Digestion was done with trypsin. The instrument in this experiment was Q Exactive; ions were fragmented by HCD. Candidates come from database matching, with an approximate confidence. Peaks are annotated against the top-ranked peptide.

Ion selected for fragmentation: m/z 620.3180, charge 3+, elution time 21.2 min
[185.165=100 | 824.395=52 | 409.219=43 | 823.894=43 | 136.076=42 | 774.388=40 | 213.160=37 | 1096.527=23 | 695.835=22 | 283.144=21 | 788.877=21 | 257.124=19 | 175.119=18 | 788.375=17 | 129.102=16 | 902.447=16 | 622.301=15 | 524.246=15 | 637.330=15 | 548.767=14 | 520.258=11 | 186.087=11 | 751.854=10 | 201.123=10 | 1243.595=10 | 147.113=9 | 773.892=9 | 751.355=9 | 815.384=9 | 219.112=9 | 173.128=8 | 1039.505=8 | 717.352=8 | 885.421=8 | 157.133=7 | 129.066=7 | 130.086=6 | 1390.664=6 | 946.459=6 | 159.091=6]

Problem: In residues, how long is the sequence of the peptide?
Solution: A total of 16 residues.

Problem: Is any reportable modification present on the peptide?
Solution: No.

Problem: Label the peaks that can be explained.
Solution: 175.119 = y(1) +R; 409.219 = y(3) +SF; 524.246 = y(4) +D; 637.330 = y(5) +L; 774.388 = y(6) +H; 902.447 = y(7) +Q; 1039.505 = y(8) +H; 520.258 = y(8)^2; 1096.527 = y(9) +G; 548.767 = y(9)^2; 1243.595 = y(10) +F; 622.301 = y(10)^2; 1390.664 = y(11) +F; 695.835 = y(11)^2; 788.375 = y(13)^2 +GQ; 823.894 = y(14)^2 +A; 213.160 = b(2) +VI; 885.421 = y(7)-17; 751.355 = y(12)-17^2; 815.384 = y(14)-17^2; 717.352 = b(13)-17^2; 185.165 = a(2); 129.066 = internal-AG; 186.087 = internal-GQ; 257.124 = internal-AGQ; 751.854 = y(12)-17^2 13C; 788.877 = y(13)^2 13C; 824.395 = y(14)^2 13C

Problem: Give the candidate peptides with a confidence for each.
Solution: VIAGQFFGHQHLDSFR
Estimated probability: 99%

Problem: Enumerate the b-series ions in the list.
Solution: b2.

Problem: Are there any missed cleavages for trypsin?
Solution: There are none.

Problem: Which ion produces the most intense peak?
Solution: You are looking at a(2) at m/z 185.165, which corresponds to the first 2 residues (VI), charge 1+, minus CO.